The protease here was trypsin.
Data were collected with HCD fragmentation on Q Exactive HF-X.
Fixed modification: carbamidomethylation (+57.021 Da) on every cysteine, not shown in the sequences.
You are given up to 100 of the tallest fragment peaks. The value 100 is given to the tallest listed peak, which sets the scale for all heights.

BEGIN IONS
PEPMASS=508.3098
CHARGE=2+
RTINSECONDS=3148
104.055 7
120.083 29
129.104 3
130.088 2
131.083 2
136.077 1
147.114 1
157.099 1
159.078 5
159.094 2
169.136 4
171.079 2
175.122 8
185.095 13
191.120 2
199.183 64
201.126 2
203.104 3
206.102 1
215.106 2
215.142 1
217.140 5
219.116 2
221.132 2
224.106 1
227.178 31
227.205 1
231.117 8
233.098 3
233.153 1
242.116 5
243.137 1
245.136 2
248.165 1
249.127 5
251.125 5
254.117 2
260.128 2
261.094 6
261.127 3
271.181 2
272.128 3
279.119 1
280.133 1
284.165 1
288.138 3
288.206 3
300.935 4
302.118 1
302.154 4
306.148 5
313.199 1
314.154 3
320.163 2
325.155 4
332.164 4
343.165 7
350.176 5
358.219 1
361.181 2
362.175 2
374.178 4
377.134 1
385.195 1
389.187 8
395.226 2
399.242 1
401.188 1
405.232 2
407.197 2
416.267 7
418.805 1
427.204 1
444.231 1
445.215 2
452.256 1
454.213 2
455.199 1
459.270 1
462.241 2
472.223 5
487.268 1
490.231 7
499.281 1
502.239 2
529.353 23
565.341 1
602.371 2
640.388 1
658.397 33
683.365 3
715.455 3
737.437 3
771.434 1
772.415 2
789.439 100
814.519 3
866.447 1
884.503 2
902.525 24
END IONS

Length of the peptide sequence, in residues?
The peptide is 8 residues long.

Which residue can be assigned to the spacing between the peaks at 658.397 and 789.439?
Gap 131.042: methionine (M), residue mass 131.040.

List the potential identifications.
ILMEIQIR, confident

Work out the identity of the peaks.
175.122 (y1) | 288.206 (y2) | 416.267 (y3) | 529.353 (y4) | 658.397 (y5) | 789.439 (y6) | 395.226 (y6^2) | 902.525 (y7) | 227.178 (b2) | 358.219 (b3) | 487.268 (b4) | 271.181 (y2-17) | 399.242 (y3-17) | 640.388 (y5-18) | 771.434 (y6-18) | 772.415 (y6-17) | 199.183 (a2) | 459.270 (a4) | 215.142 (int EI-28) | 217.140 (int LM-28) | 233.098 (int ME-28) | 243.137 (int EI) | 245.136 (int LM) | 261.094 (int ME) | 374.178 (int LME) | 502.239 (int MEIQ) | 104.055 (M immonium)